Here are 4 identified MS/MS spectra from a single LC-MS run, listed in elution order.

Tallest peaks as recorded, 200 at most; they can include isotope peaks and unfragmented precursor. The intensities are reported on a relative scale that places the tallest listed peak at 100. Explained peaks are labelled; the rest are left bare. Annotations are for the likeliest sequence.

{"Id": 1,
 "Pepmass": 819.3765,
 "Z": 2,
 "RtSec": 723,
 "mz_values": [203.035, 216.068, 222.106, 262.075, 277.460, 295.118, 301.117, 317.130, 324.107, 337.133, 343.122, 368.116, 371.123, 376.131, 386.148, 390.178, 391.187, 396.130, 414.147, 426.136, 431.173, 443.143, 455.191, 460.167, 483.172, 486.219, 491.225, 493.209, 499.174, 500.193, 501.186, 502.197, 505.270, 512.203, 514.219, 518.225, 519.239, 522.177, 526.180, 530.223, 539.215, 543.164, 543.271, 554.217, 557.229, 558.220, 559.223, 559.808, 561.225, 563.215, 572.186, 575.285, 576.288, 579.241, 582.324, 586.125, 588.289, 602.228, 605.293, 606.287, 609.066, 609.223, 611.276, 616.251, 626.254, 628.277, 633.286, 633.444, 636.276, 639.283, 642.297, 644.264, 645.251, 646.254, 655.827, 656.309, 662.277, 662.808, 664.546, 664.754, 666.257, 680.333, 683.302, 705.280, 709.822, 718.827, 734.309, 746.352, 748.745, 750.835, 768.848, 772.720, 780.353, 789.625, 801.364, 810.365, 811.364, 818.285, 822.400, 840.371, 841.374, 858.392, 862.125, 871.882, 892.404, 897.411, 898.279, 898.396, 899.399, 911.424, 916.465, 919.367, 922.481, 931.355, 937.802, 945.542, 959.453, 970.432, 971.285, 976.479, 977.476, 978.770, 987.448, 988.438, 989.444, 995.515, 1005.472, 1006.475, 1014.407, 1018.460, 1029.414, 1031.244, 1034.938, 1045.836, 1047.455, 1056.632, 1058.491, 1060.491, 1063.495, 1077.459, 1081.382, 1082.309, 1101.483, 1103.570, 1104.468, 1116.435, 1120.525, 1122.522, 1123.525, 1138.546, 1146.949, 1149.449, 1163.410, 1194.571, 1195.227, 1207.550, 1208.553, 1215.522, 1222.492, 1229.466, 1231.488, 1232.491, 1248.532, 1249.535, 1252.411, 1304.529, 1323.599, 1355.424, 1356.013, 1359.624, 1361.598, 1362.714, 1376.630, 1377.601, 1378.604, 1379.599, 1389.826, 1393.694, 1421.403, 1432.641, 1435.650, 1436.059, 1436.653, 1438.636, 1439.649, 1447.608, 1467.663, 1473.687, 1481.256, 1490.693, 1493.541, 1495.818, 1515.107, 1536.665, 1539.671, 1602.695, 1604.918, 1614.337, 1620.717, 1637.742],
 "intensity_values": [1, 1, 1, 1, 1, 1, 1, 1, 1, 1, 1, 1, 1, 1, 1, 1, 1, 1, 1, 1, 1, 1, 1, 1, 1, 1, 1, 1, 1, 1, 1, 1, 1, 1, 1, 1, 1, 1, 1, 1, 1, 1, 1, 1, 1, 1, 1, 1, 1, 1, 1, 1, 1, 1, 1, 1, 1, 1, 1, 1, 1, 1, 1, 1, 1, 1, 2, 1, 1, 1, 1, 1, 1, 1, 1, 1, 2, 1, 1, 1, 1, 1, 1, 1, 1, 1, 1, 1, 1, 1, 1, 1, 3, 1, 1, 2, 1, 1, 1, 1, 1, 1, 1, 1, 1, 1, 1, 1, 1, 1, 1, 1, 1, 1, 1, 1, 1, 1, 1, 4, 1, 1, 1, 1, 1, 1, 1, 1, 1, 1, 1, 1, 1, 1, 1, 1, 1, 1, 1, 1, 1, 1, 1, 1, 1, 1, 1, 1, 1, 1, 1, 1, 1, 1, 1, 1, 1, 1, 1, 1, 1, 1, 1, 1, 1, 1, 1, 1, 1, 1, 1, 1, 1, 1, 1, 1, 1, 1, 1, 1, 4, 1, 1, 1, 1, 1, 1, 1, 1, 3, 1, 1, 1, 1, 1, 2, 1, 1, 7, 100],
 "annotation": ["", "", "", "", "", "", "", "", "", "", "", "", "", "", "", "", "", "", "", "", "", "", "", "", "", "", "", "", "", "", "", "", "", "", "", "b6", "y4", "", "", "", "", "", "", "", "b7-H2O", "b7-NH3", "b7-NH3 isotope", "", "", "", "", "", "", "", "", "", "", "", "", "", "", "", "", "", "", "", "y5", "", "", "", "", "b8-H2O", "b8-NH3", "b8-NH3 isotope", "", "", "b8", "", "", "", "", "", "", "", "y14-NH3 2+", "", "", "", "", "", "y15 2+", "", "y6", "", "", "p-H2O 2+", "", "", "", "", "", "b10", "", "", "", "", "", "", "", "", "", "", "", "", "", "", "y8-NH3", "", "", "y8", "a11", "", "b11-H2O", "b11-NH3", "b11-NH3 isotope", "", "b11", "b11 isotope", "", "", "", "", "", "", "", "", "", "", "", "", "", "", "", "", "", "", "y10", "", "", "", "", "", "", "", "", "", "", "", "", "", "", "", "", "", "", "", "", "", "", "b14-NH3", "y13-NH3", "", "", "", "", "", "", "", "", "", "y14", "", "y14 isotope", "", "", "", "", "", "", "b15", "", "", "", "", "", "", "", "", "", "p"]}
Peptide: TTGGNSGSPVFNEKNE
Match confidence: probable
Runners-up: nothing close
Error: +3.4 ppm
Bonds covered: 8 of 15
Specificity: one end was not made by the enzyme

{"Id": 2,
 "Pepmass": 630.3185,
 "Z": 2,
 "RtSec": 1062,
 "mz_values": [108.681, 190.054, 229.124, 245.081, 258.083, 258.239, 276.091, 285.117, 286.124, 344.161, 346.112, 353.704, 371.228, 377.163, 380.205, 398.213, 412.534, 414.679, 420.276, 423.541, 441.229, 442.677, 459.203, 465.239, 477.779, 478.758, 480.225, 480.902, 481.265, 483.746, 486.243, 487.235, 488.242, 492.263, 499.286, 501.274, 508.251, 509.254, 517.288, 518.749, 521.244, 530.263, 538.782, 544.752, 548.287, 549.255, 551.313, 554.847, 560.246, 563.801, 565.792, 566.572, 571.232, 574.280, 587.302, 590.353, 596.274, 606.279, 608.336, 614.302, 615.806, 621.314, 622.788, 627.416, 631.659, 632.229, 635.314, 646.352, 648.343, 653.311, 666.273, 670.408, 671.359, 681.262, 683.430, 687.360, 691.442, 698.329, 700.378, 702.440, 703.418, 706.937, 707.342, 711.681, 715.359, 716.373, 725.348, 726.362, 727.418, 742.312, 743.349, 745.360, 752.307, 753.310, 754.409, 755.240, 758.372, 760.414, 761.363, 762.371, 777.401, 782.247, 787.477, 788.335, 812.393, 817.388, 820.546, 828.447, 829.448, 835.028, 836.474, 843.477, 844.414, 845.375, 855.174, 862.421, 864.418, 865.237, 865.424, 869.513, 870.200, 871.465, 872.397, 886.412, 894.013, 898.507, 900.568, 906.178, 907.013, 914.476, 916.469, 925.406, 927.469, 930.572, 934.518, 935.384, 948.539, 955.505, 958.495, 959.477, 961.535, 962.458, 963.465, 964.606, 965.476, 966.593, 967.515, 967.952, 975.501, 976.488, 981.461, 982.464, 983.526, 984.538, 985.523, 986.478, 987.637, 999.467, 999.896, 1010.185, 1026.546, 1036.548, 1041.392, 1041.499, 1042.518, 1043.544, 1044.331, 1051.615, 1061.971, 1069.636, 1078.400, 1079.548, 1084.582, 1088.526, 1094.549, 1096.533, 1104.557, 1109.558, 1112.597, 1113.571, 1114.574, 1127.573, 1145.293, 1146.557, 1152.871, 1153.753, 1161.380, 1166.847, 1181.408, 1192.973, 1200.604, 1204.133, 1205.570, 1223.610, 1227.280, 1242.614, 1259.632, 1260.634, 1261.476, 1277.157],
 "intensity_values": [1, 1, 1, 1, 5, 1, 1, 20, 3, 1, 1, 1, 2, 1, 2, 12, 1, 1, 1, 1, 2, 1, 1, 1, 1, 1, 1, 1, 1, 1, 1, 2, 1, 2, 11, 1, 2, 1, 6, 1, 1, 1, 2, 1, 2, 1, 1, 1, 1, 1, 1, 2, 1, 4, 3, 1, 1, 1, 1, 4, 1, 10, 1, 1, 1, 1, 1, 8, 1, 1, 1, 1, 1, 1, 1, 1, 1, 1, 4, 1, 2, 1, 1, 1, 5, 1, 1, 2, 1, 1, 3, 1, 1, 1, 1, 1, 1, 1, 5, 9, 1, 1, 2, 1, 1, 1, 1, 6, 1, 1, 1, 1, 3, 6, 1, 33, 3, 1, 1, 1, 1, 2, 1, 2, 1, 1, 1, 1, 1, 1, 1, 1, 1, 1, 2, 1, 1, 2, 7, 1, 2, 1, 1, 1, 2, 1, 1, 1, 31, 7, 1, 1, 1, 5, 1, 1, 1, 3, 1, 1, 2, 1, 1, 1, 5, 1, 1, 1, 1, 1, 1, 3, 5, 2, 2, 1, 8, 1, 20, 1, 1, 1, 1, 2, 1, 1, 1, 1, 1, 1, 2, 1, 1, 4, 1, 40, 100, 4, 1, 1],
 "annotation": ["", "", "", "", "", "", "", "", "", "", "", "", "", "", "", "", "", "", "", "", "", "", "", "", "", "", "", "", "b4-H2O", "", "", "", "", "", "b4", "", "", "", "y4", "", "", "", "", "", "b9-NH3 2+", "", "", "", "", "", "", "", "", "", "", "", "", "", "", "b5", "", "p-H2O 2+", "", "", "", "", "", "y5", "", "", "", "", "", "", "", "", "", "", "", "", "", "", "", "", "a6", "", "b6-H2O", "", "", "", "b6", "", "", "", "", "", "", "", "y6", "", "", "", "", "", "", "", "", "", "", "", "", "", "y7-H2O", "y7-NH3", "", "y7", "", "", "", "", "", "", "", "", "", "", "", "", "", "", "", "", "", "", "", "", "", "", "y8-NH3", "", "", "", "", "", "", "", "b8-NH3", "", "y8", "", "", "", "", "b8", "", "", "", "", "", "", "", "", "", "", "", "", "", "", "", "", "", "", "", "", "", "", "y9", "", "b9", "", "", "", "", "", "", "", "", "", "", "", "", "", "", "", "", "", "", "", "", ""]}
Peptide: (+42.01)-LELTDEKLQE
Match confidence: probable
Runners-up: nothing close
Error: -5.4 ppm
Bonds covered: 8 of 9

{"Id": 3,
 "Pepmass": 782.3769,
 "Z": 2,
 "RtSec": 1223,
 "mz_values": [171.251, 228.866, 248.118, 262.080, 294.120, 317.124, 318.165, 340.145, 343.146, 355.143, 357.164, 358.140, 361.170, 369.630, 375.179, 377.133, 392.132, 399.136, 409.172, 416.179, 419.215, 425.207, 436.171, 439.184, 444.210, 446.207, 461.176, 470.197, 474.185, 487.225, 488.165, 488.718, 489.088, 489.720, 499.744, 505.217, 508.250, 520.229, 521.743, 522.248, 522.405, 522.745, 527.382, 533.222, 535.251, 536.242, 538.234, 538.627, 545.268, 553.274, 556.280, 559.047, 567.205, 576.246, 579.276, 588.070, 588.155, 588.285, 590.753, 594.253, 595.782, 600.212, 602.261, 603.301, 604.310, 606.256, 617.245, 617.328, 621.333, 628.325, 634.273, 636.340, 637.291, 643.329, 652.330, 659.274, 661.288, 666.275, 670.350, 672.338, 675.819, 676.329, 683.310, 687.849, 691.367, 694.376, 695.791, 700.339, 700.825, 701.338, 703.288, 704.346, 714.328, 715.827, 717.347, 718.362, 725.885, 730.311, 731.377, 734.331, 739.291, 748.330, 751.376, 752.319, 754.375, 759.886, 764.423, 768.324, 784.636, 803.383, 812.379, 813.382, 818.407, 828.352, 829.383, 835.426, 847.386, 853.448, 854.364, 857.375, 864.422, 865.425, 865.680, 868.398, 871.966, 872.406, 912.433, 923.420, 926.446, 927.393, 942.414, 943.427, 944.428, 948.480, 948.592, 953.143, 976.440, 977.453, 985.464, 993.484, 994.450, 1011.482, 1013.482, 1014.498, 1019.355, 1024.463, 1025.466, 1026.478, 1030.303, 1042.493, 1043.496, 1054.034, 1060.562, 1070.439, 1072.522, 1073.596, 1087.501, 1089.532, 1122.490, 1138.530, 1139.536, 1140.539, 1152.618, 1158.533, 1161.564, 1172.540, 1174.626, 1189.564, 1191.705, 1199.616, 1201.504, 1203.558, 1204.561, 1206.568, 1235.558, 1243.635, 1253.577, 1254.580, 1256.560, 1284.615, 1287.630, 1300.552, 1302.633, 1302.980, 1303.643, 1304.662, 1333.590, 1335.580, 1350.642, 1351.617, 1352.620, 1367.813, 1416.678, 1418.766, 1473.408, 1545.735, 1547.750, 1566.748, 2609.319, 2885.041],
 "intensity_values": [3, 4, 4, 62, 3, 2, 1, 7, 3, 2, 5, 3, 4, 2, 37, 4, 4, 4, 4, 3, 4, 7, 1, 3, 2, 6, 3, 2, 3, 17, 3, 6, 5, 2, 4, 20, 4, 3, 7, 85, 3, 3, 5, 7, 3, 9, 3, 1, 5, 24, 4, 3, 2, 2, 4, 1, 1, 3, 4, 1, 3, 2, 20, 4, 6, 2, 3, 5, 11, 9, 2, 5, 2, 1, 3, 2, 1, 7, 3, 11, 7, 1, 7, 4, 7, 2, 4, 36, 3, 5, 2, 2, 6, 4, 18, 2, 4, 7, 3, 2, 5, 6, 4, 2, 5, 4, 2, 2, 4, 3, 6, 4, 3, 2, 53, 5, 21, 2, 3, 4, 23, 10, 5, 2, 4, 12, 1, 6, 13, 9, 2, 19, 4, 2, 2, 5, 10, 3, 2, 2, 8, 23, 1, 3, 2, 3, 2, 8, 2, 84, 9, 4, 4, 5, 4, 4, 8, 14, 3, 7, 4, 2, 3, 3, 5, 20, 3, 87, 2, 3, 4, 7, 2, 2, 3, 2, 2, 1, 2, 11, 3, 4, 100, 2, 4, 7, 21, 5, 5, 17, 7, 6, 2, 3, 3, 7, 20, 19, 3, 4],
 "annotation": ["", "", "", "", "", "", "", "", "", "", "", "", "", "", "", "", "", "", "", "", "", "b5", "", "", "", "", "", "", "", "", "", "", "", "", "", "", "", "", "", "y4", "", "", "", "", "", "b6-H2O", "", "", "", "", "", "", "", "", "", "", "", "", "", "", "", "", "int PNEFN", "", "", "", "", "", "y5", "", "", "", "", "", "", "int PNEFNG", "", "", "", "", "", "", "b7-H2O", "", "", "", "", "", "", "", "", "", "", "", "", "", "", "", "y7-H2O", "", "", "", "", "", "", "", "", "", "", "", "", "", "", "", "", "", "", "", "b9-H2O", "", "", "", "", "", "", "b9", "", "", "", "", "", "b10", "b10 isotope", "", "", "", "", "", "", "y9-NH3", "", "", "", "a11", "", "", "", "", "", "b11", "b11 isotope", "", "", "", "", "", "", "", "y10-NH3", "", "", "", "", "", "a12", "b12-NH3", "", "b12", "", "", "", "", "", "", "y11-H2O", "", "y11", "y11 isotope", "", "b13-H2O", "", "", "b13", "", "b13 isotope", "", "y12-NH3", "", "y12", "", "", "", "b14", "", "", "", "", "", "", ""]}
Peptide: GGVPNEFNGAVFINE
Match confidence: confident
Runners-up: nothing close
Error: +1.7 ppm
Bonds covered: 9 of 14
Specificity: one end was not made by the enzyme

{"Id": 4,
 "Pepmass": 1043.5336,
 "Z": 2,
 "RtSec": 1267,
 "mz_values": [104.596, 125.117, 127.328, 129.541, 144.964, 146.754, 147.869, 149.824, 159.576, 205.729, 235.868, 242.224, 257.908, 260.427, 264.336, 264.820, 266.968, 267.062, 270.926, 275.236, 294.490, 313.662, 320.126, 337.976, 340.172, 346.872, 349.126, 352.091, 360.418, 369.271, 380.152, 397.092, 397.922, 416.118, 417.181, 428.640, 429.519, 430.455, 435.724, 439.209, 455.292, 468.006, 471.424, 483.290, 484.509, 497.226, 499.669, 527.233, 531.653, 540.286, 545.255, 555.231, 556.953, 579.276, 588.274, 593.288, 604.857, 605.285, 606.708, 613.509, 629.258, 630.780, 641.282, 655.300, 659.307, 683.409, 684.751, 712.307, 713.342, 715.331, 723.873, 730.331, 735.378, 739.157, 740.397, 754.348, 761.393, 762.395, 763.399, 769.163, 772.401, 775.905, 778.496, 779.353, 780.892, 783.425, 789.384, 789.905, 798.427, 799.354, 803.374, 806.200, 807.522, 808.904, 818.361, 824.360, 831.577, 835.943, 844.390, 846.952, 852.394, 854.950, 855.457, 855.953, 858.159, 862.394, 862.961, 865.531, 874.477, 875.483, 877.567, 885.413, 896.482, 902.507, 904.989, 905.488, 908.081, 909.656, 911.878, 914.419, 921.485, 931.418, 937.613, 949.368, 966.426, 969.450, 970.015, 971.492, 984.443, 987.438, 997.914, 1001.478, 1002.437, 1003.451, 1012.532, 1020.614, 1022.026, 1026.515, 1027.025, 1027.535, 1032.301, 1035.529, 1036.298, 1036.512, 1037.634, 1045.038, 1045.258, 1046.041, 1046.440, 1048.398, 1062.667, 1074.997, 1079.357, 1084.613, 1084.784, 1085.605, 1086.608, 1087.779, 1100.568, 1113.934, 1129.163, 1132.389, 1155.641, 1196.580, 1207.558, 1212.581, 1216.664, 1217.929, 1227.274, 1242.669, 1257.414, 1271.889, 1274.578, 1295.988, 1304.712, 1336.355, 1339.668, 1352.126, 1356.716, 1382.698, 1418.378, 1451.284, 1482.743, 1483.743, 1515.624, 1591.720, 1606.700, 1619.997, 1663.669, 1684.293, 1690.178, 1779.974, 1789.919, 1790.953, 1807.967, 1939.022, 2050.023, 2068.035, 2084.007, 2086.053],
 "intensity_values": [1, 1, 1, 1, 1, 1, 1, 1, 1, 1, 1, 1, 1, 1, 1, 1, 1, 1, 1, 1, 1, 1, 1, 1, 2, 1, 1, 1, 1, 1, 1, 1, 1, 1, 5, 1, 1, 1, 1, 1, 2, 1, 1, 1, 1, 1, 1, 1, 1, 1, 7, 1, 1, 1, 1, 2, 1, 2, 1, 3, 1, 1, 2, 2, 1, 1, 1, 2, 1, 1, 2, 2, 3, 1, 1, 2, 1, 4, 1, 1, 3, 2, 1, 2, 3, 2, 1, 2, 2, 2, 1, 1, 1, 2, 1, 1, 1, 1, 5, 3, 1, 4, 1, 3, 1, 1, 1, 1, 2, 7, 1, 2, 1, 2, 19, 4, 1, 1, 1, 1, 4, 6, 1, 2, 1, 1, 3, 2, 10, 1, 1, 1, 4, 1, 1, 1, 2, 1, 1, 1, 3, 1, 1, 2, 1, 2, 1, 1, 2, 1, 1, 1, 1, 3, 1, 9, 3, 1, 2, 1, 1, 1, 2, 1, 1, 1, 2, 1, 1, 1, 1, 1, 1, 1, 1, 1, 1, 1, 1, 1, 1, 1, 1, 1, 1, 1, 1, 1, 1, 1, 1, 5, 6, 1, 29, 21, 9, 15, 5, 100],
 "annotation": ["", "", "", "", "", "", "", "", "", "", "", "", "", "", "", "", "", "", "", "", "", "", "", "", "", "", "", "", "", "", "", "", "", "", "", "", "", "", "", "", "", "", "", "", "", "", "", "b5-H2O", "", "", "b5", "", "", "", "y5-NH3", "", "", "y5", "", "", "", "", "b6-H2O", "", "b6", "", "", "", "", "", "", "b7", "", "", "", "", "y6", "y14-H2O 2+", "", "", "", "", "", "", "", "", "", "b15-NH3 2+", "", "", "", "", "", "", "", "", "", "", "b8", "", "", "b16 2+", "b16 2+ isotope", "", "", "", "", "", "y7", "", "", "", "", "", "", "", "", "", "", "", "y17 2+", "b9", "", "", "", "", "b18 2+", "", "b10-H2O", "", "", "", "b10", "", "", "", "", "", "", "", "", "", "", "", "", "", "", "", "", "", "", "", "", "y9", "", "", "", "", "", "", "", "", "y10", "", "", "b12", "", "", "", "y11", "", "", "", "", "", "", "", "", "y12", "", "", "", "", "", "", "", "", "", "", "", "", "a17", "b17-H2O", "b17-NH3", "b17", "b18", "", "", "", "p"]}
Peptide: (+42.01)-TTATQNANSAPLLRNLVME
Match confidence: probable
Runners-up: nothing close
Error: +0.1 ppm
Bonds covered: 13 of 18

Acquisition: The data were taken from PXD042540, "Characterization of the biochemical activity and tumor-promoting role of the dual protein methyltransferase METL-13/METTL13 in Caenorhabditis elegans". In terms of species, the sample is from Caenorhabditis elegans. Mixed-stage worm extracts; EEF-1A enriched on strong cation exchange spin columns, gel band (~50 kDa) excised, in-gel chymotrypsin or Glu-C digestion, C18 desalting; nanoLC-MS/MS on Q Exactive or timsTOF Pro. Proteins were subjected to digestion with Glu-C.